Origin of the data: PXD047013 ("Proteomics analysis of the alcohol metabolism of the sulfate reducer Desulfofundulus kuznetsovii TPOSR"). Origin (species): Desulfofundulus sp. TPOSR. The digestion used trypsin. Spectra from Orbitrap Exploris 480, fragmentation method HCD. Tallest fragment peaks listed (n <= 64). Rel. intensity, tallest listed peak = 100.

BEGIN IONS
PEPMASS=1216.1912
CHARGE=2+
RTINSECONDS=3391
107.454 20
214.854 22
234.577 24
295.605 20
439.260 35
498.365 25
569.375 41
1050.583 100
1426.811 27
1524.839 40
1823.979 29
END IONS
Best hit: GVQPLLDAIVDFLPAPTDIPAIR
Assignment confidence: 60%
Measured neutral mass: 2430.368 Da
Peak labels:
y4-NH3: 439.260
y5: 569.375
y10: 1050.583
y14: 1524.839
y17: 1823.979